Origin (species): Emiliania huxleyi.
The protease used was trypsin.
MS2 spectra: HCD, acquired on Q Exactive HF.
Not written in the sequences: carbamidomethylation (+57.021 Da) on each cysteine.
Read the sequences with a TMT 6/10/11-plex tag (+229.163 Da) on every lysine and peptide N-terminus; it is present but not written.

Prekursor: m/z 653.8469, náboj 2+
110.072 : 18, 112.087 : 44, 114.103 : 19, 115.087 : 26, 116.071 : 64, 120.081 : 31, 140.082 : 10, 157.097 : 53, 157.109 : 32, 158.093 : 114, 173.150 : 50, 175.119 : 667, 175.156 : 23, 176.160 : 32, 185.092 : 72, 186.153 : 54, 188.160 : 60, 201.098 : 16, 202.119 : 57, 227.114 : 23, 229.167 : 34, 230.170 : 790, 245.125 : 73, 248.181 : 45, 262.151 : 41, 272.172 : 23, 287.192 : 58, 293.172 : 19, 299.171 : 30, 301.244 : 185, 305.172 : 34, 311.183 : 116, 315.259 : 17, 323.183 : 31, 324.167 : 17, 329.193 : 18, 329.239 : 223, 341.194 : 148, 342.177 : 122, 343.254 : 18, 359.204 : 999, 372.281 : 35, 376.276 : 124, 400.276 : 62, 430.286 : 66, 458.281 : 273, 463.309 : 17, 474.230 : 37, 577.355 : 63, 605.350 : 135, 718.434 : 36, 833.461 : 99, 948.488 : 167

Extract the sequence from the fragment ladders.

The 2+ precursor at m/z 653.8469 corresponds to a neutral mass of 1305.679 Da.

y series, read from the C-terminus, beginning at water plus a proton (19.018):
y1 175.119: +156.101 = R
y2 262.151: +87.032 = S
y3 359.204: +97.053 = P
y4 474.230: +115.026 = D
From the final y ion to the full peptide (MH+): 832.46 = a stretch of undetermined residues

We read the b series from the N-terminus, starting from a proton (1.007):
b1 329.239: +328.232 = V with the terminal +229.16
b2 458.281: +129.042 = E
b3 605.350: +147.069 = F
b4 718.434: +113.084 = L/I
b5 833.461: +115.027 = D
b6 948.488: +115.027 = D
Mass difference, last b ion to MH+ minus H2O: 340.19 = a stretch of undetermined residues

Calculated mass 1305.677 Da; matched peptide VEFLDDPSR. The steps do not tell L from I, so the letters chosen there are not shown by the ladders.

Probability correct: 99%
Peak annotations:
112.09  immonium R-NH3
120.08  immonium F
157.10  int. PS-CO
157.11  y1-H2O
158.09  y1-NH3
175.12  y1
185.09  int. PS
230.17  intact tag
245.13  y2-NH3
262.15  y2
301.24  a1
329.24  b1
341.19  y3-H2O
342.18  y3-NH3
359.20  y3
430.29  a2
458.28  b2
474.23  y4
577.36  a3
605.35  b3
718.43  b4
833.46  b5
948.49  b6